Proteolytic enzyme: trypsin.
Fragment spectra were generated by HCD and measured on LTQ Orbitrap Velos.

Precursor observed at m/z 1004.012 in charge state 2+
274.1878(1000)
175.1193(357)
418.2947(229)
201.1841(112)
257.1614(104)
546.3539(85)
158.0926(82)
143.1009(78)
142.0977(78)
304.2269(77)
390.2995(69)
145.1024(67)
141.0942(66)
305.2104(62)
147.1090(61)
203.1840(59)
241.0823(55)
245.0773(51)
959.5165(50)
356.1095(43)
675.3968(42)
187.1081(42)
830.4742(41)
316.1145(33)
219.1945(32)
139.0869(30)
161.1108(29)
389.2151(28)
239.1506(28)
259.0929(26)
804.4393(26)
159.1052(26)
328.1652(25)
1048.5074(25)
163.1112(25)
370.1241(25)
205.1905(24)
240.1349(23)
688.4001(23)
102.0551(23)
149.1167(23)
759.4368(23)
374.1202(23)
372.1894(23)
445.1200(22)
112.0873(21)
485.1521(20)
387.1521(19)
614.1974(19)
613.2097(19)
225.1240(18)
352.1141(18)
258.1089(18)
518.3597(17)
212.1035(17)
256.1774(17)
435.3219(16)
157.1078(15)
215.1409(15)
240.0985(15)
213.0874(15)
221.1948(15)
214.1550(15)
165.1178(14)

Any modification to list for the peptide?
Yes; an iTRAQ 8-plex tag on the N-terminus.

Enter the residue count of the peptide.
15 amino acid residues.

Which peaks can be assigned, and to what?
y2 = 274.1878; y1 = 175.1193; b1 = 418.2947; y2-NH3 = 257.1614; b2 = 546.3539; y1-NH3 = 158.0926; a1 = 390.2995; tag ion = 305.2104; int EE-H2O = 241.0823; int ED = 245.0773; y9 = 959.5165; int EED-H2O = 356.1095; b3 = 675.3968; int SV = 187.1081; y8 = 830.4742; int DEA = 316.1145; y3 = 389.2151; int EE = 259.0929; b4 = 804.4393; b6 = 1048.5074; y6 = 688.4001; Imm-E = 102.0551; y7 = 759.4368; int EED = 374.1202; y3-NH3 = 372.1894; Imm-R-NH3 = 112.0873; int QEE = 387.1521; int QE = 258.1089; a2 = 518.3597; y2-H2O = 256.1774; y1-H2O = 157.1078; int QE-H2O = 240.0985

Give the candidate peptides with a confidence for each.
{"(itraq8)-IQEEEDEAASVLDVR": "99%"}